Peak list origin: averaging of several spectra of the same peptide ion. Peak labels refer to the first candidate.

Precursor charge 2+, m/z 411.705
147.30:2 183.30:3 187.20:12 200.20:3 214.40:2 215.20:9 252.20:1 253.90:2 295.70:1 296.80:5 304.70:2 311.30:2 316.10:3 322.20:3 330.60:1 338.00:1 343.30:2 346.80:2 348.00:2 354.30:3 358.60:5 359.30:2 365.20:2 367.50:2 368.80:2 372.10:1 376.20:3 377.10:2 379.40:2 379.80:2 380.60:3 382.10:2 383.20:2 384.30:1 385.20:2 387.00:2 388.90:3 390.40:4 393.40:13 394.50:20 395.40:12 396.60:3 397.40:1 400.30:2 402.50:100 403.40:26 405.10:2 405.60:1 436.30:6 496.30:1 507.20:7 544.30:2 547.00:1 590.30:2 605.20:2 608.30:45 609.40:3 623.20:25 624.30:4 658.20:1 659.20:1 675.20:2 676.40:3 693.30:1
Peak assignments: 436.30 is y4, 608.30 is y6, 354.30 is y7++, 215.20 is b2, 316.10 is b3, 605.20 is b6, 676.40 is b7, 200.20 is y2-H2O, 590.30 is y6-H2O, 187.20 is a2, 359.30 is a4, 402.50 is parent-H2O++, 609.40 is y6 M+1
Rank 1: DVTAAM[Oxidation]AK
Probability: 0.99
Modified residues: oxidation on M6 | Explained intensity: 50% | Taxon: Escherichia coli

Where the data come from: The biological material was derived from Escherichia coli. Fragmentation technique: CID. The fragment scans are low resolution (about ±0.5 m/z).